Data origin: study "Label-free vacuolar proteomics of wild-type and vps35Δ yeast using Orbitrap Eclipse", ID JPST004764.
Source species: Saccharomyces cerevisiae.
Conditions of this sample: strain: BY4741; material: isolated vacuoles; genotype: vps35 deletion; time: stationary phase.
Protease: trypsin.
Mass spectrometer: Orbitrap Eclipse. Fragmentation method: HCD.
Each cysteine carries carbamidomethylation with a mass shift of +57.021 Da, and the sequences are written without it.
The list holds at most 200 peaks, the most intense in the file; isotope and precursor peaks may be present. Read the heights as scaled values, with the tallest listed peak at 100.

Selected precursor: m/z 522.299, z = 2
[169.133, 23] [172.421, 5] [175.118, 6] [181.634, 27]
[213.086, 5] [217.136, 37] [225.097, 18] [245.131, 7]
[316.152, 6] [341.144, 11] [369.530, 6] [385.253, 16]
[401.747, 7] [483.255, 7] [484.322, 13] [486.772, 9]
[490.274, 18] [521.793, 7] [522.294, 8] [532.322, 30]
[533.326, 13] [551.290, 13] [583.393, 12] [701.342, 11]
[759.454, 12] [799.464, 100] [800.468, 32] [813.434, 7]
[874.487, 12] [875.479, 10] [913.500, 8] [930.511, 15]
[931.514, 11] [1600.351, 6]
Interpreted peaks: y1 at 175.118 | a2 at 217.136 | b2 at 245.131 | y3 at 385.253 | y4 at 484.322 | prec^2 at 522.294 | y5 at 583.393 | y7 at 799.464 | y7+i at 800.468 | y8 at 930.511 | y8+i at 931.514
ID: IMSEVVPLR
Probability: 99%
Mods: none
Theoretical neutral mass: 1042.5845 Da
Intensity explained: 49%
Protein match: Probable ATP-dependent permease (ADP1, P25371)
Position in protein: 874-882
Taxon: Saccharomyces cerevisiae
Observed mass: 1042.583 Da
Residues whose order the peaks leave open: S3-E4, P7-L8